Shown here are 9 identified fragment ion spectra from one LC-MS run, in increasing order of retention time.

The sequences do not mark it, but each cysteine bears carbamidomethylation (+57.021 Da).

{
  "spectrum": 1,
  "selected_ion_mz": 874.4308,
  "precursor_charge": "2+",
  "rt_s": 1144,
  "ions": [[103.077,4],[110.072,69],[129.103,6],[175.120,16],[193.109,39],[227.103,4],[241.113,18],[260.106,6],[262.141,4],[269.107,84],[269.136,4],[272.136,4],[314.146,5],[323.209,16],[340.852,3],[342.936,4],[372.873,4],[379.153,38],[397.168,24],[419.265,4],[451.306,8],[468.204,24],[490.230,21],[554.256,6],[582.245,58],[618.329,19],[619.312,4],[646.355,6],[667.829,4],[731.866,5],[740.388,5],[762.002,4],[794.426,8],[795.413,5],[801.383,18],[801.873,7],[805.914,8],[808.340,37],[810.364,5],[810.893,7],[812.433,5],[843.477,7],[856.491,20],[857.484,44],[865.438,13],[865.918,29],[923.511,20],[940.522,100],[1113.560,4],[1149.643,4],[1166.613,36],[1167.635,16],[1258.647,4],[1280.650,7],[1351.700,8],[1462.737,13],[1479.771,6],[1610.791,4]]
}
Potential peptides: {"HMQANPEPPKKNNDK": "firm, 99%"}
What each peak is: y(2) = 262.14, y(4) = 490.23, y(5) = 618.33, y(7) = 843.48, y(8) = 940.52, y(10) = 1166.61, y(11) = 1280.65, y(12) = 1351.70, y(13) = 1479.77, y(13)^2 = 740.39, y(14) = 1610.79, y(14)^2 = 805.91, b(2) = 269.11, b(3) = 397.17, b(4) = 468.20, b(5) = 582.25, b(7) = 808.34, b(11) = 1258.65, b(14)^2 = 801.38, y(1)-H2O = 129.10, y(8)-NH3 = 923.51, y(12)-NH3^2 = 667.83, y(13)-NH3 = 1462.74, y(13)-NH3^2 = 731.87, b(3)-H2O = 379.15, a(2) = 241.11, a(5) = 554.26, prec-H2O^2 = 865.44, prec-NH3^2 = 865.92, int(PE) = 227.10, int(MQ) = 260.11, int(QAN) = 314.15, int(PPK) = 323.21, int(PPKK) = 451.31, imm(H) = 110.07

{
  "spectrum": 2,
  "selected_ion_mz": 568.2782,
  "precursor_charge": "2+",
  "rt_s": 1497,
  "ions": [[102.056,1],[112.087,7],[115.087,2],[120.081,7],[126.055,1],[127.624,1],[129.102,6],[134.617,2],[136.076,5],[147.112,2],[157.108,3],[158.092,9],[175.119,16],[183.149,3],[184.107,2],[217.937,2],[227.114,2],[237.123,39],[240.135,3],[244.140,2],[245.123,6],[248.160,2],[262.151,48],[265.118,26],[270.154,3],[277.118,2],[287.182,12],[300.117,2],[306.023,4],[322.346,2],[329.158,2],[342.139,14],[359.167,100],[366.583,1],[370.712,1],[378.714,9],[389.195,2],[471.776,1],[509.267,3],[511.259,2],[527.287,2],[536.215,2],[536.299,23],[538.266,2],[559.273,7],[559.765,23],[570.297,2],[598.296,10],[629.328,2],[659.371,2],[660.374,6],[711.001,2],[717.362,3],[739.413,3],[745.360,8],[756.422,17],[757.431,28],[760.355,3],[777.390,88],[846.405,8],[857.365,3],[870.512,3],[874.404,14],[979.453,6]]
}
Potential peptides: {"RSDPAAFESR": "firm, 99%"}
What each peak is: y(1) = 175.12, y(2) = 262.15, y(4) = 538.27, y(7) = 777.39, y(7)^2 = 389.20, y(9) = 979.45, b(2) = 244.14, b(3) = 359.17, b(6) = 598.30, b(7) = 745.36, b(8) = 874.40, y(1)-H2O = 157.11, y(1)-NH3 = 158.09, y(2)-NH3 = 245.12, y(7)-NH3 = 760.36, b(2)-NH3 = 227.11, b(3)-NH3 = 342.14, b(8)-NH3 = 857.37, a(6) = 570.30, a(8) = 846.41, prec-H2O^2 = 559.27, prec-NH3^2 = 559.77, int(PAA) = 240.14, int(FE) = 277.12, int(SDP) = 300.12, imm(E) = 102.06, imm(R-NH3) = 112.09, imm(F) = 120.08

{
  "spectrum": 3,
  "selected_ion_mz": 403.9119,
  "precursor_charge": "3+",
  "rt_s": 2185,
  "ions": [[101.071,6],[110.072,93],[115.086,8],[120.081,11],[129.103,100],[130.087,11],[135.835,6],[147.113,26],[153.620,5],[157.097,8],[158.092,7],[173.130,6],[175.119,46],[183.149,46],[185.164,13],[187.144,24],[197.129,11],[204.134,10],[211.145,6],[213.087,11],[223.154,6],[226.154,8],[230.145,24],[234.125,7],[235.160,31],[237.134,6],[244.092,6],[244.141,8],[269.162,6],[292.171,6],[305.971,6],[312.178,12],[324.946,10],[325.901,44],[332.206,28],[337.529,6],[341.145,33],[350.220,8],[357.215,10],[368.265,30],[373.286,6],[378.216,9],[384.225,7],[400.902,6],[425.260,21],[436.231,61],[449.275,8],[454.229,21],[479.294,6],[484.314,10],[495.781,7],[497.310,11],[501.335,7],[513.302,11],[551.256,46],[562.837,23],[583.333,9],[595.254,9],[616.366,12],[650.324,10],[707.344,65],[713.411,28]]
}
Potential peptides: {"TGKPIPDQLLK": "good, 90%"}
What each peak is: y(1) = 147.11, y(3) = 373.29, y(3)^2 = 187.14, y(4) = 501.34, y(5) = 616.37, y(6) = 713.41, y(6)^2 = 357.22, b(4) = 384.23, b(5) = 497.31, y(1)-H2O = 129.10, y(1)-NH3 = 130.09, y(4)-NH3 = 484.31, b(3)-H2O = 269.16, b(5)-H2O = 479.29, imm(Q) = 101.07

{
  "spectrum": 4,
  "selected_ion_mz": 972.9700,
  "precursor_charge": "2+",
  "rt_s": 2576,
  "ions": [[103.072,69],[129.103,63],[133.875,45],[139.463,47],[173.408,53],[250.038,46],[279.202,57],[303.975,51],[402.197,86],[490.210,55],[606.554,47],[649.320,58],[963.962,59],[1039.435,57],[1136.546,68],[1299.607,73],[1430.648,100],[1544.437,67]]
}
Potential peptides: {"KGTDIMYTGTLDCWRK": "good, 90%"}
What each peak is: y(4) = 649.32, y(9) = 1136.55, y(10) = 1299.61, y(11) = 1430.65, b(4) = 402.20, y(1)-H2O = 129.10, prec-H2O^2 = 963.96

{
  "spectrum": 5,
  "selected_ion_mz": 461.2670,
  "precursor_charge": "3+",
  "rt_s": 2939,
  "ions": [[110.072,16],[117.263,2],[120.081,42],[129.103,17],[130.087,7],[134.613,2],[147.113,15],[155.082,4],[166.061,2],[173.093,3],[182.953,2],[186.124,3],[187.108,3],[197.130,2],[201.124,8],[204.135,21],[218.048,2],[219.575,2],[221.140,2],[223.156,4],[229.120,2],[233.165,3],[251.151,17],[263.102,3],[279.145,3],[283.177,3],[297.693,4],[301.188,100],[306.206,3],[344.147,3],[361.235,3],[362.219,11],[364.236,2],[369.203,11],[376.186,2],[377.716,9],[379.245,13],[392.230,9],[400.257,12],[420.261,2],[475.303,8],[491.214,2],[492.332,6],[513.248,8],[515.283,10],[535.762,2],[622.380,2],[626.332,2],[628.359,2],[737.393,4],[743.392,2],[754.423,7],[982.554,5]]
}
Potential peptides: {"KIHLFDIDVPGK": "firm, 99%"}
What each peak is: y(1) = 147.11, y(2) = 204.14, y(3) = 301.19, y(4) = 400.26, y(5) = 515.28, y(6) = 628.36, y(7) = 743.39, b(3) = 379.25, b(4) = 492.33, b(6) = 754.42, b(6)^2 = 377.72, y(1)-H2O = 129.10, y(1)-NH3 = 130.09, y(2)-H2O = 186.12, y(2)-NH3 = 187.11, y(3)-H2O = 283.18, b(3)-H2O = 361.24, b(3)-NH3 = 362.22, b(4)-NH3 = 475.30, b(5)-NH3 = 622.38, b(6)-NH3 = 737.39, b(6)-NH3^2 = 369.20, int(PG) = 155.08, int(VP) = 197.13, int(DI-CO) = 201.12, int(IH-CO) = 223.16, int(DI) = 229.12, int(IH) = 251.15, int(FD) = 263.10, int(DID) = 344.15, int(IHL) = 364.24, int(LFD) = 376.19, int(FDID) = 491.21, int(HLFD) = 513.25, imm(H) = 110.07, imm(F) = 120.08

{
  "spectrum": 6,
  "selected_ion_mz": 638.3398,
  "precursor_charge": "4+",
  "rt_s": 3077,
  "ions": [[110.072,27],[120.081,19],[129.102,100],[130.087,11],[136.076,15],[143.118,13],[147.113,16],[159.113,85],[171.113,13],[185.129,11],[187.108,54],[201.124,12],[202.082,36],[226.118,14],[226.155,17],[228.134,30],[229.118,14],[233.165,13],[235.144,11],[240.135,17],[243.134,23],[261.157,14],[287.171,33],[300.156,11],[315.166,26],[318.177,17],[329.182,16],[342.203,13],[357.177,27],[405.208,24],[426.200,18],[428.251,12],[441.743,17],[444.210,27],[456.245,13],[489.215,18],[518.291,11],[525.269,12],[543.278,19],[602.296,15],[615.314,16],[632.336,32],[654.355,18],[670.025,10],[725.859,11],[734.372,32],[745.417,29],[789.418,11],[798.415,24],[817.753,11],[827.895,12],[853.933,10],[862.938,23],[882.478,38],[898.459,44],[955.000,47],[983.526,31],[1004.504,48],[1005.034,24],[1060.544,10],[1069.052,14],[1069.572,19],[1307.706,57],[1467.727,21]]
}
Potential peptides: {"VSGGLEVLAEKCPNLTHLNLSGNK": "firm, 99%"}
What each peak is: y(1) = 147.11, y(2) = 261.16, y(3) = 318.18, y(4) = 405.21, y(5) = 518.29, y(6) = 632.34, y(7) = 745.42, y(8) = 882.48, y(8)^2 = 441.74, y(9) = 983.53, y(12) = 1307.71, y(12)^2 = 654.36, y(13) = 1467.73, y(13)^2 = 734.37, y(14)^2 = 798.42, y(15)^2 = 862.94, y(16)^2 = 898.46, y(17)^2 = 955.00, y(18)^3 = 670.03, y(19)^2 = 1069.05, y(23)^3 = 817.75, b(2) = 187.11, b(6) = 543.28, y(1)-H2O = 129.10, y(1)-NH3 = 130.09, y(6)-NH3 = 615.31, y(13)-NH3^2 = 725.86, y(14)-H2O^2 = 789.42, y(15)-H2O^2 = 853.93, y(19)-NH3^2 = 1060.54, b(3)-H2O = 226.12, b(6)-H2O = 525.27, a(2) = 159.11, int(GL-CO) = 143.12, int(GL) = 171.11, int(LA) = 185.13, int(LS) = 201.12, int(SGG) = 202.08, int(NL) = 228.13, int(EV) = 229.12, int(LE) = 243.13, int(GLE) = 300.16, int(NLS) = 315.17, int(AEK) = 329.18, int(LEV) = 342.20, int(GGLE) = 357.18, int(LNLS) = 428.25, int(AEKC) = 489.22, imm(H) = 110.07

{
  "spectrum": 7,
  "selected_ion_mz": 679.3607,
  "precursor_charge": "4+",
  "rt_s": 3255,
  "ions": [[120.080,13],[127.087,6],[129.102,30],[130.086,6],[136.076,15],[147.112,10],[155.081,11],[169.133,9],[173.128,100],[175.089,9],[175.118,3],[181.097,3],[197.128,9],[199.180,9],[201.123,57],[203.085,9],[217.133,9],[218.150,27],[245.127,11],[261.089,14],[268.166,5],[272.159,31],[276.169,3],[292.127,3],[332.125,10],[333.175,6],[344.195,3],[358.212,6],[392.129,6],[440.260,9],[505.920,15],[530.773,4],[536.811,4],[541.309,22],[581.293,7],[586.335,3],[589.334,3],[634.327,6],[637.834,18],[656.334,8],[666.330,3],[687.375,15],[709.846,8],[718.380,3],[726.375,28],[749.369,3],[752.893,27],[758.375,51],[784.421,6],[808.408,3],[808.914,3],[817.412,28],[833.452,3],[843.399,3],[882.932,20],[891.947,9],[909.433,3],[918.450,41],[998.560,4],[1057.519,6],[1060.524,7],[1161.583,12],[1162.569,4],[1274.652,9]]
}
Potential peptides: {"VPFLEFKAPGIPSGM[Oxidation]ETLKDTPAPR": "firm, 99%"}
What each peak is: y(1) = 175.12, y(4) = 440.26, y(5) = 541.31, y(6) = 656.33, y(7) = 784.42, y(9) = 998.56, y(11) = 1274.65, y(12)^2 = 666.33, y(13)^2 = 709.85, y(14)^2 = 758.38, y(14)^3 = 505.92, y(17)^2 = 891.95, b(2) = 197.13, b(3) = 344.20, y(14)-CH4SO^2 = 726.38, y(14)-H2O^2 = 749.37, a(2) = 169.13, int(PGI) = 268.17, int(PFL) = 358.21, imm(F) = 120.08

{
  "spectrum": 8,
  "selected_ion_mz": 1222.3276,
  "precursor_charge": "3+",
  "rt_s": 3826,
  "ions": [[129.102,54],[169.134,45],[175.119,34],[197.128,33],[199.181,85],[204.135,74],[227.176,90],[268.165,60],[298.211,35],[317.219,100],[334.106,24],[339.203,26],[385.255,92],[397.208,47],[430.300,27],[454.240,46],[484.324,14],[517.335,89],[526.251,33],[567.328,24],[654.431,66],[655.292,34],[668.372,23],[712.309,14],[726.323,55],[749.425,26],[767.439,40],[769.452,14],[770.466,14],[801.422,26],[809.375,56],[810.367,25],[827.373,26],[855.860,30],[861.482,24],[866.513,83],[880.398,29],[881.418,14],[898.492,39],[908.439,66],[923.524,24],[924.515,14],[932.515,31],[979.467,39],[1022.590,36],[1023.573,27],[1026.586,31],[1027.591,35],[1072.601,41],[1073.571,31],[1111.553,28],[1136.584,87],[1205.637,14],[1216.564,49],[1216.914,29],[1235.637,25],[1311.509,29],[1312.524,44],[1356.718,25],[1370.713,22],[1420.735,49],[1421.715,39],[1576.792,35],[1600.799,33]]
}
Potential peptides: {"LIAPVAEEEATVPNNKITVVGVGQVGM[Oxidation]ACAISILGK": "good, 90%"}
What each peak is: y(2) = 204.14, y(3) = 317.22, y(4) = 430.30, y(5) = 517.34, y(8) = 861.48, y(9) = 932.52, y(11) = 1136.58, y(12) = 1235.64, y(14) = 1420.74, y(16) = 1576.79, b(2) = 227.18, b(3) = 298.21, b(21)^2 = 1073.57, y(1)-H2O = 129.10, y(14)-CH4SO = 1356.72, b(12)-H2O = 1205.64, a(2) = 199.18, int(APV) = 268.17, int(APVA) = 339.20, int(PVAE) = 397.21, int(PNNK) = 454.24, int(PVAEE) = 526.25, int(PVAEEE) = 655.29, int(PNNKIT) = 668.37

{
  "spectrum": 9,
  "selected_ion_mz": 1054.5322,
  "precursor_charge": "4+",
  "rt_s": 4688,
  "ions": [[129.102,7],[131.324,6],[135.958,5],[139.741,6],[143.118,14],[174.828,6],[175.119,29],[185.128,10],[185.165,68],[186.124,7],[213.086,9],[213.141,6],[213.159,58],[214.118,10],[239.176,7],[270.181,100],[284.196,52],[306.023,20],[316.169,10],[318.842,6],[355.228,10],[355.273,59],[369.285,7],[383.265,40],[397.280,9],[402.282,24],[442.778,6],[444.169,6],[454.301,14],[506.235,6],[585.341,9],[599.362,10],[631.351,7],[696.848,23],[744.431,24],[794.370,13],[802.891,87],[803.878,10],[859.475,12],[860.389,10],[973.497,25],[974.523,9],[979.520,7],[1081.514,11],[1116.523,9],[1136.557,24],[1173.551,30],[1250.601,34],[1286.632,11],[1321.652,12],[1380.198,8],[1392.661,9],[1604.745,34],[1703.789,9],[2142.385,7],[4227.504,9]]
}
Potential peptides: {"VLGILAMIDEGETDWKVIAINVDDPDAANYNDINDVKR": "good, 90%"}
What each peak is: y(1) = 175.12, y(3) = 402.28, y(5) = 631.35, y(6) = 744.43, y(7) = 859.48, y(8) = 973.50, y(9) = 1136.56, y(10) = 1250.60, y(11) = 1321.65, y(12) = 1392.66, y(12)^2 = 696.85, y(14) = 1604.75, y(14)^2 = 802.89, y(15)^2 = 860.39, y(20)^2 = 1116.52, y(23)^2 = 1286.63, b(2) = 213.16, b(3) = 270.18, b(4) = 383.27, y(14)-NH3^2 = 794.37, a(2) = 185.17, int(LA) = 185.13, int(NV-CO) = 186.12, int(DP) = 213.09, int(NV) = 214.12, int(LGI) = 284.20, int(LAM) = 316.17, int(LGIL) = 397.28, int(NVDD) = 444.17

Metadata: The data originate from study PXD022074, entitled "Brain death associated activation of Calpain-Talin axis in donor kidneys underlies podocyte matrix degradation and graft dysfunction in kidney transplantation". Taxon: Homo sapiens. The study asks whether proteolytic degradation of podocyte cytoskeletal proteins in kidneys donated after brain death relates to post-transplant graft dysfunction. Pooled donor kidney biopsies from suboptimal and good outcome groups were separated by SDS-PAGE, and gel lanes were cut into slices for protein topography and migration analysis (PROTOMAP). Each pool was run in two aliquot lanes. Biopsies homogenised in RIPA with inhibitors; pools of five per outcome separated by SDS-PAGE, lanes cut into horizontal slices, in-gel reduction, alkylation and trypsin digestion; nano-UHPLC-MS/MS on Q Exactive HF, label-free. Experimental condition: run type: fraction series; material: kidney cortex biopsy, pooled; fraction: gel slice 17. Proteins were subjected to digestion with trypsin. Recorded on Q Exactive HF.